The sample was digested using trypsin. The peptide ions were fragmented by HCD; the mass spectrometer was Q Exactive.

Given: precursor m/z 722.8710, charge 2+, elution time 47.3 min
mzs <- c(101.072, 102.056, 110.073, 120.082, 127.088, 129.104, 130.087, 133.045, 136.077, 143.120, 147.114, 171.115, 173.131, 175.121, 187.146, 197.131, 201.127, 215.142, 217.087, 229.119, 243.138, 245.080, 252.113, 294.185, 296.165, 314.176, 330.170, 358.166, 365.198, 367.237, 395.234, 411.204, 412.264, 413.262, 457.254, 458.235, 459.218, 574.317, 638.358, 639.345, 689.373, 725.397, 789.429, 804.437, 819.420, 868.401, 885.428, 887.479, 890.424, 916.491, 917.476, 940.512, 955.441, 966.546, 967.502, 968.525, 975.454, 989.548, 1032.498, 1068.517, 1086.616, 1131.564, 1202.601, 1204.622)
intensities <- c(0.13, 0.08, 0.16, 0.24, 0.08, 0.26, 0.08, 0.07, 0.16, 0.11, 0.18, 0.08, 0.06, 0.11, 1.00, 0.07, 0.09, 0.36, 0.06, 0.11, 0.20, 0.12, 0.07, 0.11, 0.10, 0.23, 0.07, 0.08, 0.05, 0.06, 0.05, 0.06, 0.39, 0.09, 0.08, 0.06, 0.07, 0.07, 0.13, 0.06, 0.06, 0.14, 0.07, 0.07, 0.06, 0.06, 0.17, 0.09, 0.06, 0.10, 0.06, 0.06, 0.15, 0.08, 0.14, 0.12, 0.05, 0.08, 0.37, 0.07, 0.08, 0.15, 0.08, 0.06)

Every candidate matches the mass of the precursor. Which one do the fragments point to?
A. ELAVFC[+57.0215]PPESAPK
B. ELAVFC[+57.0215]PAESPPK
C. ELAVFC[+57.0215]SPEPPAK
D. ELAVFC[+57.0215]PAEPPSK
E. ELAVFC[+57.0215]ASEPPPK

Answer: C
Counting the matched b and y ions gives 7 for A, 7 for B, 9 for C, 7 for D and 7 for E.

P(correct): 0.99
What each peak is:
a1	102.056
Imm-F	120.082
y1-H2O	129.104
y1-NH3	130.087
Imm-C(cam)	133.045
y1	147.114
y2-NH3	201.127
a2	215.142
b2	243.138
b3-H2O	296.165
b3	314.176
b4-H2O	395.234
y4	412.264
y6	638.358
y7	725.397
y8-NH3	868.401
y8	885.428
y9	1032.498
y10	1131.564
y11	1202.601